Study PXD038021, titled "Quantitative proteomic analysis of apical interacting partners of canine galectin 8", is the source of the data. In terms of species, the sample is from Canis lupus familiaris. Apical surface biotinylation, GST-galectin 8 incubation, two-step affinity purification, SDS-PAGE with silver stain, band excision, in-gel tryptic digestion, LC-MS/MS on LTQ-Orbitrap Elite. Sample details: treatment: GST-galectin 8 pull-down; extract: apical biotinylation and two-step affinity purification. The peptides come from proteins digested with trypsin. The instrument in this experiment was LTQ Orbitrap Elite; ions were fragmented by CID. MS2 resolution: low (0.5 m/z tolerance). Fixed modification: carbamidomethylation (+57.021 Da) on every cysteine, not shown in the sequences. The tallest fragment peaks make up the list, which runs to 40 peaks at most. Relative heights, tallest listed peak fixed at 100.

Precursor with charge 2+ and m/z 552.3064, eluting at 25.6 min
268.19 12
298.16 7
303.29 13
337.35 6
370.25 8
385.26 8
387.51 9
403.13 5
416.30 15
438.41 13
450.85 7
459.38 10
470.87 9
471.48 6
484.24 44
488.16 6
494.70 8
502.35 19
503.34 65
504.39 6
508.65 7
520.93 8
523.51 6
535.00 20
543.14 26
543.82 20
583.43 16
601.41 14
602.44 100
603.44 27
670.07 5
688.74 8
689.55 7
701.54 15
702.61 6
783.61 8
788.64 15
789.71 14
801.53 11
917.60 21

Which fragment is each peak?
303.29 y2; 416.30 y3; 503.34 y4; 602.44 y5; 701.54 y6; 788.64 y7; 917.60 y8; 459.38 y8++; 403.13 b4; 502.35 b5; 601.41 b6; 801.53 b8; 298.16 b3-H2O; 385.26 b4-H2O; 484.24 b5-H2O; 583.43 b6-H2O; 783.61 b8-H2O; 504.39 y4 isotope; 603.44 y5 isotope; 702.61 y6 isotope

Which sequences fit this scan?
1. VSESVVSIQR: 99%

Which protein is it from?
Multidrug resistance-associated protein 4 (Abcc4, B8K1W7), residues 377 to 386 (shared; other genes: 1).